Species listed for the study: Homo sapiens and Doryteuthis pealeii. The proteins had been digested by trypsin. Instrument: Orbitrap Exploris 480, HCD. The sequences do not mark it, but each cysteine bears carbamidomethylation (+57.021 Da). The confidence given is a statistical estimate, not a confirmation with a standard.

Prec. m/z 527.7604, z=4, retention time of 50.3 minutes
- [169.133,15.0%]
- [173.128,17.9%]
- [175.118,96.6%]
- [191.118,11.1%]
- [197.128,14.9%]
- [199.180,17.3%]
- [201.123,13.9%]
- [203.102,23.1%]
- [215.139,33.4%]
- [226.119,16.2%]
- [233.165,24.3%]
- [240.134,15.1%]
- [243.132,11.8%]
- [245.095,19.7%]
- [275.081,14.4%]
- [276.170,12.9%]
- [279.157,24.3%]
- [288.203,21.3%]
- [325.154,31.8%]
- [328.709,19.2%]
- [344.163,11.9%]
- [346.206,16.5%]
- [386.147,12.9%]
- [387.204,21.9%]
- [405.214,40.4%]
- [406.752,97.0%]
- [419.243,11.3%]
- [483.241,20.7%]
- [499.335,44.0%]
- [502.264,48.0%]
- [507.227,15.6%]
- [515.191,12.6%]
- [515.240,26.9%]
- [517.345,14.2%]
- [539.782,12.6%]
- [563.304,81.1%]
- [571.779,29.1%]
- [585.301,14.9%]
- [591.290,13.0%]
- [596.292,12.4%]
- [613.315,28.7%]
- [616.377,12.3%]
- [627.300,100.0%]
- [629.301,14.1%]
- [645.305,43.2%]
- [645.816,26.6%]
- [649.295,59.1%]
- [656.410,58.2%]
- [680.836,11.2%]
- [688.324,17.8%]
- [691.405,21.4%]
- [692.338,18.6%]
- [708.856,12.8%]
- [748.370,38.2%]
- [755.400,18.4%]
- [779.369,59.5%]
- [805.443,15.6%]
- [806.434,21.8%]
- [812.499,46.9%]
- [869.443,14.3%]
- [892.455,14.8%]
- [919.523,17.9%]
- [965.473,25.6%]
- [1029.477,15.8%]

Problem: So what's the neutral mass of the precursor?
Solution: 2107.012 Da = 4 × (m/z − 1.00728).

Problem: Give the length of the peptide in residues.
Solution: 17 residues.

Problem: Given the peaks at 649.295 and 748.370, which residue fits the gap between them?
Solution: The peaks are 99.075 apart, matching valine (V) with residue mass 99.068.

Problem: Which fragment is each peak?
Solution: 175.118: y1+ | 627.300: y5+ | 755.400: y6+ | 869.443: y7+ | 1029.477: y8+ | 515.240: y8++ | 571.779: y9++ | 645.305: y10++ | 680.836: y11++ | 276.170: b2+ | 405.214: b3+ | 502.264: b4+ | 649.295: b5+ | 325.154: b5++ | 748.370: b6+ | 563.304: y5-CH4SO+ | 805.443: y7-CH4SO+ | 965.473: y8-CH4SO+ | 483.241: y8-CH4SO++ | 539.782: y9-CH4SO++ | 613.315: y10-CH4SO++ | 387.204: b3-H2O+ | 585.301: b5-CH4SO+ | 344.163: internal-PM(ox)V

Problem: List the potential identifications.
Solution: KFEPM(ox)VAFICNKPAM(ox)HR (high, 98%)

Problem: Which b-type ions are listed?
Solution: b2, b3, b4, b5 and b6.

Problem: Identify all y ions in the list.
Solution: y1, y5, y6, y7, y8, y9, y10 and y11.

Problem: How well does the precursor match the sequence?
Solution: Calculated m/z: 527.7614; error: -1.9 ppm.